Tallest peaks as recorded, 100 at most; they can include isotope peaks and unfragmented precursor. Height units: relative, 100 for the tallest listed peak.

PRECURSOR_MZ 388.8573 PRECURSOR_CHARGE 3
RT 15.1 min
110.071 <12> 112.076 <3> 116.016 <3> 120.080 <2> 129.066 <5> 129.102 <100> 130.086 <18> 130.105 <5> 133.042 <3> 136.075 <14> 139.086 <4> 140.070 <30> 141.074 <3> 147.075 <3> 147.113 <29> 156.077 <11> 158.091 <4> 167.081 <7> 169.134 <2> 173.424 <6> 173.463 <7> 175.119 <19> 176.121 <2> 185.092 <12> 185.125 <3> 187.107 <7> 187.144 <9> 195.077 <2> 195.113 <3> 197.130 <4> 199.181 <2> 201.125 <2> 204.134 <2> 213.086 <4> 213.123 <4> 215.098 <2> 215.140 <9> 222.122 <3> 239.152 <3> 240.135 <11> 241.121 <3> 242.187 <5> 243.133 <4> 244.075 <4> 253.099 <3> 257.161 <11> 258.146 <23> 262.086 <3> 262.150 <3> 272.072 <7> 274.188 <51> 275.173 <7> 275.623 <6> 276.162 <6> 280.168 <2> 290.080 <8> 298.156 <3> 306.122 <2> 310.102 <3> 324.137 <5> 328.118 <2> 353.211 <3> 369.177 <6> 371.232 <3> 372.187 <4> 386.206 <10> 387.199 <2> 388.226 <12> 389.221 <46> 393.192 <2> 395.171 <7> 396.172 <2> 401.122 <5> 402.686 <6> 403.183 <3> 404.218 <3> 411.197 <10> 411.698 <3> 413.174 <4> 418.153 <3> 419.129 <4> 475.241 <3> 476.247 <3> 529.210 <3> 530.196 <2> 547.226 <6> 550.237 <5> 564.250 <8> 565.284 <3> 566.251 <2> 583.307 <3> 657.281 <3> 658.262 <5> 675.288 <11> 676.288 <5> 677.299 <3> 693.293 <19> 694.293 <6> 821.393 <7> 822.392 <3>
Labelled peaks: 129.102 y1-H2O, 130.086 y1-NH3, 130.105 y1-H2O+i, 147.113 y1, 213.086 b2-H2O, 257.161 y2-H2O, 258.146 y2-NH3, 275.173 y2, 371.232 int. LKE, 386.206 y3-H2O, 402.686 y6-NH3(2+), 404.218 y3, 411.197 y6(2+), 411.698 y6(2+)+i, 419.129 int. EC[Carbamidomethyl]E, 547.226 y4-NH3, 564.250 y4, 583.307 b5-H2O, 675.288 y5-H2O, 676.288 y5-H2O+i, 693.293 y5, 694.293 y5+i, 821.393 y6, 822.392 y6+i
Peptide matches:
#1 ETLKEC[Carbamidomethyl]EQK	99%
Modified residues: carbamidomethylation on C6
Intensity explained: 39%
Bond coverage: 6 of 8
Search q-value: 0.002
Protein: Uncharacterized protein (HMPREF0397_0003, D5R9W8)
Protein's organism: Fusobacterium nucleatum
Neutral mass: 1163.550 Da
Residues the ladder does not order: E1-L3

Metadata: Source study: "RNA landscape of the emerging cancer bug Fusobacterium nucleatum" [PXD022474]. organism=Fusobacterium nucleatum subsp. nucleatum ATCC 23726. The sample: strain: ATCC 23726. Digested with trypsin. Acquired on Orbitrap Fusion with HCD.